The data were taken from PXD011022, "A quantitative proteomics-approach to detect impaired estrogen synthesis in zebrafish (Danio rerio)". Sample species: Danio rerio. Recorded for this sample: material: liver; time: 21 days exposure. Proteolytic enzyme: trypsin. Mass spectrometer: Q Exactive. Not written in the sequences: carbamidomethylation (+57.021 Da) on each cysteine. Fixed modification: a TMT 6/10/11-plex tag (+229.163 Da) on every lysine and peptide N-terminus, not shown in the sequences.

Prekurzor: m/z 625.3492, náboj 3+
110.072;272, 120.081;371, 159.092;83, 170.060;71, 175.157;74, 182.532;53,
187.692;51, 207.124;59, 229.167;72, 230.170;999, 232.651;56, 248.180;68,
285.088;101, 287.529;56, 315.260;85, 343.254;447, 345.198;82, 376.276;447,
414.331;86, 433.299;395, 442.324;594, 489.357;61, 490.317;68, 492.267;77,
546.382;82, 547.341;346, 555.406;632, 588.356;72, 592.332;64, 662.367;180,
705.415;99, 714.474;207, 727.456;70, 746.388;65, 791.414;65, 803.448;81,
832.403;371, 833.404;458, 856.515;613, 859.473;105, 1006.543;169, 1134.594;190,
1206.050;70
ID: LVLWDINEDGNK
Estimated probability: 0.99
Lower-ranked matches: none close
Mods: only the fixed ones
Chemical formula: C79[13C]8H138N18[15N]2O25
Calculated mass: 1873.0351 Da
Error: -5.0 ppm
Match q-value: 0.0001
Taxon: Danio rerio
Peaks accounted for:
376.276  y1
490.317  y2
547.341  y3
662.367  y4
791.414  y5
343.254  b1
442.324  b2
555.406  b3
856.515  b5
315.260  a1
414.331  a2
159.092  imm W
230.170  intact tag